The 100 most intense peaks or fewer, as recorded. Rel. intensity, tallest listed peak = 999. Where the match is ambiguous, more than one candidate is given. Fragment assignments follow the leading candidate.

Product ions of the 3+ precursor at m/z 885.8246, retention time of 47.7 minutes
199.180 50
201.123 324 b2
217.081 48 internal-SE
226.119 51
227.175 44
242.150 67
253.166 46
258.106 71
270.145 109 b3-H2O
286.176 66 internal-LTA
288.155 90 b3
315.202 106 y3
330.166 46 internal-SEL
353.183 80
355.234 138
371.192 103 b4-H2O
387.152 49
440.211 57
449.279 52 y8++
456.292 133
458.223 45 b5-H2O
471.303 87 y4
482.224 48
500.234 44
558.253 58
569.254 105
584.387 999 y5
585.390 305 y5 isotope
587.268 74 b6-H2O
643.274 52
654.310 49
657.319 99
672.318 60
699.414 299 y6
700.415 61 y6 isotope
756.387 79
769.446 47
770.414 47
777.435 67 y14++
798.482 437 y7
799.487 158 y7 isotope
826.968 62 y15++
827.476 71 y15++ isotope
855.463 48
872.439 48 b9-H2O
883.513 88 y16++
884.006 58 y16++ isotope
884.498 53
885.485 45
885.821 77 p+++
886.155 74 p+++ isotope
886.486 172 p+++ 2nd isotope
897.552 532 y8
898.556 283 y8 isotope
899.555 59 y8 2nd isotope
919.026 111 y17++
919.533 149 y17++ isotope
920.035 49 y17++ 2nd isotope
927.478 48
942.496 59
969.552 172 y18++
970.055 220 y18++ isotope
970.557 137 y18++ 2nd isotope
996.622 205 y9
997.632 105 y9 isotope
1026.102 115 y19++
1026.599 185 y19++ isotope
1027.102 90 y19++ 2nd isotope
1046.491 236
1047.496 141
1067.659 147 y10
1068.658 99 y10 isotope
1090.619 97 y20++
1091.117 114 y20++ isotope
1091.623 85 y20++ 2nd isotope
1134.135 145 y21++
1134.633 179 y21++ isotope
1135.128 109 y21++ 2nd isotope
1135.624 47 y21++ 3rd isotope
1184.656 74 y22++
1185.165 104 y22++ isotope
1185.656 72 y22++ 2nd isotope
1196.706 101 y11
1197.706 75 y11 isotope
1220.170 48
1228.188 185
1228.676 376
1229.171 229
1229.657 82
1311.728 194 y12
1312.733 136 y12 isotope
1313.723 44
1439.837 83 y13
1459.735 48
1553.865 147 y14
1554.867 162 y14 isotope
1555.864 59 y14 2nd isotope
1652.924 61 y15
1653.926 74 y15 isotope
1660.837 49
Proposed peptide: SLSTSELTALVNKDEAVVVDIRPAK
Conf.: near certain
Modifications: none
Elemental formula: C115H199N31O40
Monoisotopic mass: 2654.4491 Da
Intensity explained: 74%
Order not shown by the fragments: S1-L2, P23-K25

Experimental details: The protease used was trypsin. MS used: Q Exactive.